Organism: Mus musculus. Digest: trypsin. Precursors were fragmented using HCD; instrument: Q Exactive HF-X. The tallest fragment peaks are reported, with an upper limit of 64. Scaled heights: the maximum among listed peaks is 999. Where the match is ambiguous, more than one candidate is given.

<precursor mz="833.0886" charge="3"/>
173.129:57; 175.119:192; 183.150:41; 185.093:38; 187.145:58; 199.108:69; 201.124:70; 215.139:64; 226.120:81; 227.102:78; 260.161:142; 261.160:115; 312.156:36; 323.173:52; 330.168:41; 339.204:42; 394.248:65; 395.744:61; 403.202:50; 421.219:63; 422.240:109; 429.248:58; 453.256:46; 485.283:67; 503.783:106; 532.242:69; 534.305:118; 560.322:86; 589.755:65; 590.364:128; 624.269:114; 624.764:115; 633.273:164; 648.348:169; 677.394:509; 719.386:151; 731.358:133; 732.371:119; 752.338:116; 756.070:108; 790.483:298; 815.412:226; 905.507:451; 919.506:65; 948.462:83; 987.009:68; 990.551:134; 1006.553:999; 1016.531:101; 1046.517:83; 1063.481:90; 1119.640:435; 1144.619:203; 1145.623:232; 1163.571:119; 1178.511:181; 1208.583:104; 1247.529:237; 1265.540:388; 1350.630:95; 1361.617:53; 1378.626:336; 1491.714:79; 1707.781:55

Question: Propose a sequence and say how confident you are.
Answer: RYTLNADNDDSLLTDISSSKLR - 99%

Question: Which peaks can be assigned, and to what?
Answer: 173.13 -> int(SL-CO), 175.12 -> y1+, 187.15 -> int(TL-CO), 201.12 -> int(SL), 215.14 -> int(TL), 312.16 -> int(LTD-H2O), 330.17 -> int(LTD), 339.20 -> y6++, 395.74 -> y7++, 421.22 -> b3+, 453.26 -> y8++, 503.78 -> y9++, 532.24 -> b9++, 534.31 -> b4+, 560.32 -> y10++, 589.76 -> b10++, 590.36 -> y5+, 624.27 -> b11-H2O++, 624.76 -> b11-NH3++, 633.27 -> b11++, 648.35 -> b5+, 677.39 -> y6+, 719.39 -> b6+, 790.48 -> y7+, 905.51 -> y8+, 948.46 -> b8+, 1006.55 -> y9+, 1063.48 -> b9+, 1119.64 -> y10+, 1178.51 -> b10+, 1247.53 -> b11-H2O+, 1265.54 -> b11+, 1350.63 -> a12+, 1378.63 -> b12+, 1491.71 -> b13+, 1707.78 -> b15+